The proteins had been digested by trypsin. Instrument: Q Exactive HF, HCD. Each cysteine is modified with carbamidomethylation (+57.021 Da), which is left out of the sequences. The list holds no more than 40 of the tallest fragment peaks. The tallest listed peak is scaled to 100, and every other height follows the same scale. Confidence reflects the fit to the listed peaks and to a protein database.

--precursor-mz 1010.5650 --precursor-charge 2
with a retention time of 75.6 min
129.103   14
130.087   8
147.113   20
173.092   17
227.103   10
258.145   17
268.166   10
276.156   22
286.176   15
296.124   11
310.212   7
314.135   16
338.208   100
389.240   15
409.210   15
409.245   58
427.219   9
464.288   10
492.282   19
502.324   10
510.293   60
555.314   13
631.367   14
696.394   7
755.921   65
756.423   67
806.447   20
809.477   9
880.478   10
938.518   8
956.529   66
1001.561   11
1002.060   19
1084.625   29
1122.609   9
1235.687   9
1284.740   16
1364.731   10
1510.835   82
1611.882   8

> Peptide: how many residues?
18 amino acid residues.

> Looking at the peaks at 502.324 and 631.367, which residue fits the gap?
The gap is 129.043, which matches glutamate (E), residue mass 129.043.

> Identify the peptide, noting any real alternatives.
[-17.0265]-QILATPESIKPLDELLEK [almost certain]

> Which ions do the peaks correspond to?
147.113: y_1 +K; 276.156: y_2 +E; 389.240: y_3 +L; 502.324: y_4 +L; 631.367: y_5 +E; 956.529: y_8 +PLD; 1084.625: y_9 +K; 1284.740: y_11 +SI; 1510.835: y_13 +PE; 755.921: y_13²⁺; 1611.882: y_14 +T; 806.447: y_14²⁺; 338.208: b_3 +[-17.0265]-QIL; 409.245: b_4 +A; 510.293: b_5 +T; 129.103: y_1-H2O; 130.087: y_1-NH3; 258.145: y_2-H2O; 938.518: y_8-H2O; 492.282: b_5-H2O; 310.212: a_3; 1001.561: parent-H2O²⁺; 1002.060: parent-NH3²⁺; 173.092: internal AT; 227.103: internal PE; 268.166: internal LAT-H2O; 286.176: internal LAT; 296.124: internal PES-H2O; 314.135: internal PES; 427.219: internal PESI; 555.314: internal PESIK; 756.423: y_13²⁺ 13C

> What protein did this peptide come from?
Uncharacterized protein LOC116293405 (LOC116293405, A0A6P8HNS4, Actinia tenebrosa), residues 287 to 304.